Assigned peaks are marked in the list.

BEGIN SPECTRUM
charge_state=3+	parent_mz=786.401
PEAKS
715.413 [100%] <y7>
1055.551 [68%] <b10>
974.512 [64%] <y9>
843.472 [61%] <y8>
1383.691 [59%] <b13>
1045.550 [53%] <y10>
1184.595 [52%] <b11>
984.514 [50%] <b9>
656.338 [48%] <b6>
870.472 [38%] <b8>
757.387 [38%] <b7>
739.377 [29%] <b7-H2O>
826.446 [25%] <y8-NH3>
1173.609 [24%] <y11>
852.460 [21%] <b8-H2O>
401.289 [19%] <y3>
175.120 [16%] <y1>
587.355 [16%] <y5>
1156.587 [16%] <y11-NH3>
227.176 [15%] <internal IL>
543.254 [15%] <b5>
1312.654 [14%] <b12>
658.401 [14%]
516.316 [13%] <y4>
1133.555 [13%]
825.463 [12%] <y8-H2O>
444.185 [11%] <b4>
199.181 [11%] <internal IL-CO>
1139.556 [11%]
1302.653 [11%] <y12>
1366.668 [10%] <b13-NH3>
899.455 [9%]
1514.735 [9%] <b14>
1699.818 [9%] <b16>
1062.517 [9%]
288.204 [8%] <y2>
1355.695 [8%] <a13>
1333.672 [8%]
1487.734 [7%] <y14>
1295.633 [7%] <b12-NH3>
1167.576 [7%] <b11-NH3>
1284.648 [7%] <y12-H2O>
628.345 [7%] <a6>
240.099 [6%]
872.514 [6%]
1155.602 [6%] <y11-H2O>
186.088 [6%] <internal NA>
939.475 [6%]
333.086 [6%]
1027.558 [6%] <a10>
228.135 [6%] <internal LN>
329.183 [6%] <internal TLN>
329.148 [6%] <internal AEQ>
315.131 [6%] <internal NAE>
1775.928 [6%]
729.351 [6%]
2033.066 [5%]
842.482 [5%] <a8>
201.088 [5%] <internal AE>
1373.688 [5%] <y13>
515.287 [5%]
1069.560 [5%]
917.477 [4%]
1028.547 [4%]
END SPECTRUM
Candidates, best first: {"RGDDVITLNAEQAMQGAADILR": "firm, 99%"}
Modified residues: none | Elemental formula: C97H165N31O35S | Calculated mass: 2356.1805 Da | Bond coverage: 18 of 21 | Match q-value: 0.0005 | Precursor neutral mass: 2356.181 Da

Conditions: Taxon: Enterobacter cloacae. Sample details: strain: ATCC 23355; material: cell lysate; extract: streptavidin enrichment of click-labelled proteins. Digestion protease: trypsin. Instrument of acquisition: Q Exactive Plus. Where isotope peaks gave a fragment's charge, it was converted to its singly charged m/z.